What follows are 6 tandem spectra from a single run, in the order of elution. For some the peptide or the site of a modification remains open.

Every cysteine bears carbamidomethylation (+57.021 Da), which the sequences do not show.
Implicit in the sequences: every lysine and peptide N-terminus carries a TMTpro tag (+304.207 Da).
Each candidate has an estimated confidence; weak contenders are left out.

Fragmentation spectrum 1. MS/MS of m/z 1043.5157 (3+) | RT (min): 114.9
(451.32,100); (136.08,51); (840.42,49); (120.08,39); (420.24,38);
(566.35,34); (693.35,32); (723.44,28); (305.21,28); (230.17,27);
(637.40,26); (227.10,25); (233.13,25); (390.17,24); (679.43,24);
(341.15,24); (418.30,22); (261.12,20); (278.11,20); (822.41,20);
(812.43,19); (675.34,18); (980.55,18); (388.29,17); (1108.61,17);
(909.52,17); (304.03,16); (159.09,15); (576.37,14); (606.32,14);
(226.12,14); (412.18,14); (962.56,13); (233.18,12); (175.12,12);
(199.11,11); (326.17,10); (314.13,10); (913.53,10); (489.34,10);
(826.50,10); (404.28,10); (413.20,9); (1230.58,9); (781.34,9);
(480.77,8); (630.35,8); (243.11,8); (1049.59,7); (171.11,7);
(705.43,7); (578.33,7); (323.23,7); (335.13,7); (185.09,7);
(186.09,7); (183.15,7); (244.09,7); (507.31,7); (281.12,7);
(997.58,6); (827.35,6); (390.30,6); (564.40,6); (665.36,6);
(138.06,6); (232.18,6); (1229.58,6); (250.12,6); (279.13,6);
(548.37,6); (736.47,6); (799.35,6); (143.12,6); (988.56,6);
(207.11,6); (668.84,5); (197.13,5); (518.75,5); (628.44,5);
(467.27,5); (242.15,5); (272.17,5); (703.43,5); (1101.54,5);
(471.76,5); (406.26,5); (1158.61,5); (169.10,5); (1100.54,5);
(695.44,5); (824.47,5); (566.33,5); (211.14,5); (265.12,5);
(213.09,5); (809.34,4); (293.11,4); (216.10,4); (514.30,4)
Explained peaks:
- immonium F, 120.08
- immonium Y, 136.08
- immonium W, 159.09
- internal QGG, 243.11
- whole tag, 305.21
- internal NYG, 335.13
- internal PYE, 390.17
- b1, 420.24
- y1, 451.32
- y2, 566.35
- a2, 578.33
- b2, 606.32
- a3, 665.36
- b3-H2O, 675.34
- y3, 679.43
- b3, 693.35
- a4, 812.43
- b4-H2O, 822.41
- y4, 826.50
- b4, 840.42
- y5, 913.53
- b6, 1100.54
- b6 isotope, 1101.54
- y8, 1158.61
- b7, 1229.58
- b7 isotope, 1230.58
Match: DWSFPYEYNYGLQGGMSFLDK via the M+3 peak (98%)
Chemical formula: C134[13C]14H207N27[15N]4O41S
Bonds covered: 12 of 20

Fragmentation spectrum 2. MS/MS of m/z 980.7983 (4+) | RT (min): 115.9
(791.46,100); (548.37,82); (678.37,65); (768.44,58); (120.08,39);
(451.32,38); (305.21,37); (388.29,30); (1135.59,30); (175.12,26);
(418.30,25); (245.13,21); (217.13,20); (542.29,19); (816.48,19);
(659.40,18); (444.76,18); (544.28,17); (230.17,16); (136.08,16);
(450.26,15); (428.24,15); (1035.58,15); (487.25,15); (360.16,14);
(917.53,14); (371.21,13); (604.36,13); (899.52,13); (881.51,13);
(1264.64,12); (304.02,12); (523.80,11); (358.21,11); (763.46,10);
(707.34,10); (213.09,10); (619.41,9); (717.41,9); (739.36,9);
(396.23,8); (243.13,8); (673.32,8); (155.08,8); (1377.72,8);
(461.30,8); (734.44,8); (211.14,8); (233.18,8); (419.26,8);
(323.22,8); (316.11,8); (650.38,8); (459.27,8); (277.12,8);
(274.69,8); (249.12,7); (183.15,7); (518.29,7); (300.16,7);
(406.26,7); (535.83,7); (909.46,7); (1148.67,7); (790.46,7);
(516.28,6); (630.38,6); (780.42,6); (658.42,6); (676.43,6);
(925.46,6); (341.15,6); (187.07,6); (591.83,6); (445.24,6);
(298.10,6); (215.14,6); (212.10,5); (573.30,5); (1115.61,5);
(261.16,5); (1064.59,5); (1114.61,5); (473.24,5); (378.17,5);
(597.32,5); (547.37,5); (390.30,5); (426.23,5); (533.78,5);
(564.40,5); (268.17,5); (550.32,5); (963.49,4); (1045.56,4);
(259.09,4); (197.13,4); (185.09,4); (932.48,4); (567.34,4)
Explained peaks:
- immonium F, 120.08
- internal PGL, 268.17
- y2 2+, 274.69
- internal EGE-H2O, 298.10
- internal LEG, 300.16
- whole tag, 305.21
- internal EGE, 316.11
- internal DQP, 341.15
- internal LPF, 358.21
- y4 2+, 396.23
- b1, 406.26
- internal PGLSA, 426.23
- y1, 451.32
- internal PFLE, 487.25
- internal PFLEG, 544.28
- y2, 548.37
- b3, 550.32
- internal PGLSAF, 573.30
- internal SVK, 619.41
- a4, 650.38
- y3-H2O, 658.42
- y3-NH3, 659.40
- internal PFLEGE, 673.32
- y3, 676.43
- b4, 678.37
- internal DSVK, 734.44
- a5, 763.46
- b5, 791.46
- b7, 1035.58
- b8, 1148.67
Match: TSGQLPFLEGEIFDSVKPGLSAFVDQPK via the M+1 peak (90%)
Chemical formula: C162[13C]21H287N35[15N]6O52
Bonds covered: 10 of 27

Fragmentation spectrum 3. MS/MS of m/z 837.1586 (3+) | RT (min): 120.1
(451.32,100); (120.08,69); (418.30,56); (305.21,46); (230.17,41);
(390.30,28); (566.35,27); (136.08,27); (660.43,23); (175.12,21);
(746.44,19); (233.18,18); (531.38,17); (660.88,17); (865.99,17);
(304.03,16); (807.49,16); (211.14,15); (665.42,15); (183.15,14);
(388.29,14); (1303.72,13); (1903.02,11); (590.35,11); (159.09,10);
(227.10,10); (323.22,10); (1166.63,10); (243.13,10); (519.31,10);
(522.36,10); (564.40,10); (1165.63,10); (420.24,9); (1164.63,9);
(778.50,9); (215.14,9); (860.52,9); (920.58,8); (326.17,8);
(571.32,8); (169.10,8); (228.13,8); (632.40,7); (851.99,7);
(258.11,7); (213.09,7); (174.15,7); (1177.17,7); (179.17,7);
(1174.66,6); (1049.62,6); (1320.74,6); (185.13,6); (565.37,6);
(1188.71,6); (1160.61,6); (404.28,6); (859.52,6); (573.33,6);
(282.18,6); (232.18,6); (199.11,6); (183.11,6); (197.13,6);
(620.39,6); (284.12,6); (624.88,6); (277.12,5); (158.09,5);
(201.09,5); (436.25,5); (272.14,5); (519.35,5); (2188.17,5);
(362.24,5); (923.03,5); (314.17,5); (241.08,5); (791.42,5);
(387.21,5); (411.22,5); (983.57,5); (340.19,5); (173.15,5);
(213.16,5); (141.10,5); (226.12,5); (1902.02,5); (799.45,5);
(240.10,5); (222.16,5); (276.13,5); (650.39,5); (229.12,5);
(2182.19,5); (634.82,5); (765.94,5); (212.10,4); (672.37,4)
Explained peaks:
- immonium F, 120.08
- internal PLA, 282.18
- whole tag, 305.21
- internal LAE, 314.17
- internal DPL, 326.17
- a1, 390.30
- internal PLAE, 411.22
- b1, 418.30
- y1, 451.32
- b2, 531.38
- y2, 566.35
- b3, 660.43
- b8 2+, 660.88
- y3, 665.42
- b10 2+, 765.94
- y4, 778.50
- b4, 807.49
- b12 2+, 865.99
- b5, 920.58
- b6, 1049.62
- y8, 1188.71
- b8, 1320.74
Match: LIEFLERDPLAELVDK via the M+1 peak (98%)
Chemical formula: C103[13C]14H192N22[15N]4O33
Bonds covered: 12 of 15

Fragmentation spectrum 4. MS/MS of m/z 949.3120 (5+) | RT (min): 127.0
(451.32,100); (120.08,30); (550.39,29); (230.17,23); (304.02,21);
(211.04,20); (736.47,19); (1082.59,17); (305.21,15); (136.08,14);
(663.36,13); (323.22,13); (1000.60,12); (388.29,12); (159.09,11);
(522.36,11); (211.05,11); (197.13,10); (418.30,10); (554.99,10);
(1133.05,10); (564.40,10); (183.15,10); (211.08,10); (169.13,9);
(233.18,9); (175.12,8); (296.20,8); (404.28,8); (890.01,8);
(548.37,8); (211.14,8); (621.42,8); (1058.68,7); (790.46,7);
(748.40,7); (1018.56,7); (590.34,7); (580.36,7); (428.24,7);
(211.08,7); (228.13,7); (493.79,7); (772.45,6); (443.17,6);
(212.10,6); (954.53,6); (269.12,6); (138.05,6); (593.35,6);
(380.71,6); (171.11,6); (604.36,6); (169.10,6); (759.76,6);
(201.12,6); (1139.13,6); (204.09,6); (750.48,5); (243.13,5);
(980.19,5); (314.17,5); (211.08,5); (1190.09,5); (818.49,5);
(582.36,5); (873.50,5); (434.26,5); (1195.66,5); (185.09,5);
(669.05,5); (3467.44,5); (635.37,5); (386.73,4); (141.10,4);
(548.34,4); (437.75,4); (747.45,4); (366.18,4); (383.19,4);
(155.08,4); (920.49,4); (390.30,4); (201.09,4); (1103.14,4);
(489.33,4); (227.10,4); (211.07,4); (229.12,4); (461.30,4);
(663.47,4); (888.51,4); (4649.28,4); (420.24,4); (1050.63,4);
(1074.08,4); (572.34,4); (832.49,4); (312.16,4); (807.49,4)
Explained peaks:
- immonium W, 159.09
- whole tag, 305.21
- b1, 434.26
- internal PGCQ, 443.17
- y1, 451.32
- y2, 550.39
- y3, 736.47
- b4, 747.45
- internal ELKD, 790.46
- b5, 818.49
- b10 2+, 832.49
- b11 2+, 890.01
- b12 2+, 954.53
- b14 2+, 1018.56
- b15-NH3 2+, 1074.08
- b15 2+, 1082.59
- b16 2+, 1139.13
- b17 2+, 1195.66
Match: ELSLAGNELKDEGAQLLCESLLEPGCQLESLWVK via the M+1 peak (90%)
Chemical formula: C190[13C]21H345N45[15N]6O66S2
Bonds covered: 13 of 33

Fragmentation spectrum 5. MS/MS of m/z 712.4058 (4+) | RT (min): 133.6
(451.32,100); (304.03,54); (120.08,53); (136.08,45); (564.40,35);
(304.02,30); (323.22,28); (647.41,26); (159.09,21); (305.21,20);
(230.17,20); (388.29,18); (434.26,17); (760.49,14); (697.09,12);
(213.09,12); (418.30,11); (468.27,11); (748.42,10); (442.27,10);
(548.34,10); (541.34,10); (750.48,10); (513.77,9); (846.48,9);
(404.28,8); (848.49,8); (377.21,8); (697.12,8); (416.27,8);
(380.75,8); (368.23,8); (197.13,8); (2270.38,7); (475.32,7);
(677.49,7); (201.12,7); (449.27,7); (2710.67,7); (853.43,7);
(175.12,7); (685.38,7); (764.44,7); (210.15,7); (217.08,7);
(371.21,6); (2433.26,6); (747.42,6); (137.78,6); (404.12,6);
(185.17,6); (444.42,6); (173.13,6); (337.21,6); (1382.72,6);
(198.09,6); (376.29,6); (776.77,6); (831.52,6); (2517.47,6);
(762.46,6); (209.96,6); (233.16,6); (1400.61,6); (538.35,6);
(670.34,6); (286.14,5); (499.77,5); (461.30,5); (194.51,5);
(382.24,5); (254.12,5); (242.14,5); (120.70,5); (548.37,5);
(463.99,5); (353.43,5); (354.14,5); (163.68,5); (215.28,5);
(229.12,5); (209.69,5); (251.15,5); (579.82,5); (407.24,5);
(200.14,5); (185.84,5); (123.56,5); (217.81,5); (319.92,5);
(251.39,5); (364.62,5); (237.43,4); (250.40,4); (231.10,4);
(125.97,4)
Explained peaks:
- immonium Y, 136.08
- immonium W, 159.09
- internal GLD, 286.14
- whole tag, 305.21
- b2, 449.27
- y1, 451.32
- b3, 548.34
- y2, 564.40
- b4, 647.41
- y3, 750.48
- b5, 760.49
- b6, 831.52
Match: GSVVLAYSGGLDTSCILVWLK (90%)
Chemical formula: C118[13C]14H214N26[15N]4O36S
Bonds covered: 8 of 20

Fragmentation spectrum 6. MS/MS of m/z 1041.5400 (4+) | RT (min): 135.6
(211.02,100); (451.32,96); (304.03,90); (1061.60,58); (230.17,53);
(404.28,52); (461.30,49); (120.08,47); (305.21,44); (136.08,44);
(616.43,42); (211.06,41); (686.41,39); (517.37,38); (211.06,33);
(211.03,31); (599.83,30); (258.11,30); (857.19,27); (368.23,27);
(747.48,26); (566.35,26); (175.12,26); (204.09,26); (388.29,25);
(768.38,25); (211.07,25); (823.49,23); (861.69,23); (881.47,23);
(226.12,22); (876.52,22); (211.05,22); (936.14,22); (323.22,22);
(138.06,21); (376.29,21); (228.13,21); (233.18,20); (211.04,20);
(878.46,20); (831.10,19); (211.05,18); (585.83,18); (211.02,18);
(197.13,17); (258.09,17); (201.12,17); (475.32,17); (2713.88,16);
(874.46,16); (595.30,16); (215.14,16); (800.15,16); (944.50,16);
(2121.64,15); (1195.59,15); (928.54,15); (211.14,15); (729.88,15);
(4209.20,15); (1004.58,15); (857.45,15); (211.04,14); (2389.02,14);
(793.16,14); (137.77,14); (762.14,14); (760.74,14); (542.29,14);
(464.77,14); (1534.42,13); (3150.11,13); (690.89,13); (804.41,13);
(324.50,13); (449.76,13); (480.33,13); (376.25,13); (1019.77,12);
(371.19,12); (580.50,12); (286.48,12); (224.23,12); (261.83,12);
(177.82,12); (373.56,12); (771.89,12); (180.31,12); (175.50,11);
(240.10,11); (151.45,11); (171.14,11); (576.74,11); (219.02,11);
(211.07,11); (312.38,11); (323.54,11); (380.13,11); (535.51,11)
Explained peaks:
- immonium F, 120.08
- immonium Y, 136.08
- internal EGA-H2O, 240.10
- internal EGA, 258.11
- whole tag, 305.21
- internal LQE, 371.19
- a1, 376.29
- b1, 404.28
- b2, 517.37
- b9 2+, 599.83
- b3, 616.43
- b4, 747.48
- b17 3+, 831.10
- b13-H2O 2+, 857.45
- b5, 876.52
- b19 3+, 936.14
- b7, 1004.58
- b8, 1061.60
Match: VLVMEGAGHPCYLDKPDEWHTGLLDFLQELA via the M+1 peak (50%); else VLVMEGAGHPCYLDKPDEWHTGLLDFLQ(deam)ELA (40%)
A deamidated peptide is hard to tell from a heavier isotope of the unmodified one.

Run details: Species sampled: Rattus norvegicus. The sample: strain: Wistar (RjHan:WI), male; material: liver; fraction: 2. The digest was prepared with trypsin. Data were collected with HCD fragmentation on Q Exactive HF.